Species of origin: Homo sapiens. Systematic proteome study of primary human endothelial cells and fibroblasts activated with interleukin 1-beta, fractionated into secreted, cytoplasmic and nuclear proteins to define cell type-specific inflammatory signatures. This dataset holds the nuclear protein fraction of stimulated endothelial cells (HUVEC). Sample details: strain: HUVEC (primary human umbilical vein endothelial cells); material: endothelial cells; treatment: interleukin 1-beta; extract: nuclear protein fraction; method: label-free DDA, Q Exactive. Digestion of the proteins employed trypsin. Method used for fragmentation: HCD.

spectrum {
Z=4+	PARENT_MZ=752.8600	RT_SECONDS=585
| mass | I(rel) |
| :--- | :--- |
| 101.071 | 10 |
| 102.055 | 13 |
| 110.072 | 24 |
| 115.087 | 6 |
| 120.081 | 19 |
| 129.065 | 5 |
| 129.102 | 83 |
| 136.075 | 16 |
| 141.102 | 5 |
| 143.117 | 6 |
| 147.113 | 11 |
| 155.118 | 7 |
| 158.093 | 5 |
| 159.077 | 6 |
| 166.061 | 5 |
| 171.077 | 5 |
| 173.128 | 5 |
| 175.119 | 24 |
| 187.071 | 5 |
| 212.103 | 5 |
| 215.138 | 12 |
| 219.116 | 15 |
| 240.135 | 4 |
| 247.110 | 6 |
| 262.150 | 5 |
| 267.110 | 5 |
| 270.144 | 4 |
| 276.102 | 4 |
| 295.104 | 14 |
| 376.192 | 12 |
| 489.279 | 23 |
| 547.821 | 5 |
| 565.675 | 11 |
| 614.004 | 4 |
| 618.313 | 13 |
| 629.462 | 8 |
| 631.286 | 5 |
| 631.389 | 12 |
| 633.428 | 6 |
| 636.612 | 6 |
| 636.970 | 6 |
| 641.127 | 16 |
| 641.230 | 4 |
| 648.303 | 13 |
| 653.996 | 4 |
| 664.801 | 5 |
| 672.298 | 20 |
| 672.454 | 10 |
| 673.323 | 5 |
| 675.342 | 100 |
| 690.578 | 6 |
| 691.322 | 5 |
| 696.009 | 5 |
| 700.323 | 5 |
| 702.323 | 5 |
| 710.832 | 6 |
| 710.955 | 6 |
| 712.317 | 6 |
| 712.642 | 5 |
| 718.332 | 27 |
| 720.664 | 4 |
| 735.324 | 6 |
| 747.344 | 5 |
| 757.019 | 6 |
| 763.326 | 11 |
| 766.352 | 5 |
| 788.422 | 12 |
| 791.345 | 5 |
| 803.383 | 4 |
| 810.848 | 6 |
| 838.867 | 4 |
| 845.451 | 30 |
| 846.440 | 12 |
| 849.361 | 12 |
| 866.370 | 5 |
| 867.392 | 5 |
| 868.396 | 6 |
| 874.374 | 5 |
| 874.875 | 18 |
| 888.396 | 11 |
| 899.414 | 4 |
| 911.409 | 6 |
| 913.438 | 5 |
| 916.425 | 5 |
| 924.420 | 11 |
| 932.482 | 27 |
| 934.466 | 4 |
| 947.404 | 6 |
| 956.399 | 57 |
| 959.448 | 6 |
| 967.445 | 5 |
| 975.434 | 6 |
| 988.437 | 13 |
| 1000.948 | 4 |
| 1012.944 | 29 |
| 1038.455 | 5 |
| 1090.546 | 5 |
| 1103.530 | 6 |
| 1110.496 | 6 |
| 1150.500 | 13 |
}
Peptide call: VSDEREGTTKGNEKEDAAGTSGLGELNSR via the M+1 peak
Chance of being right: 0.90
Alternatives: n/a
Calculated monoisotopic mass: 3006.4126 Da
From protein: G patch domain-containing protein 4 (GPATCH4, Q5T3I0)
Position in protein: 252-280
Taxon: Homo sapiens
Interpreted peaks:
175.119 y1+ +R
262.150 y2+ +S
376.192 y3+ +N
489.279 y4+ +L
618.313 y5+ +E
675.342 y6+ +G
788.422 y7+ +L
845.451 y8+ +G
932.482 y9+ +S
1090.546 y11+ +GT
874.374 b8+
975.434 b9+ +T
1103.530 b10+ +K
702.323 b13++ +GNE
888.396 b16++ +KED
959.448 b18++ +AA
1110.496 b22++
158.093 y1-NH3+
102.055 immonium E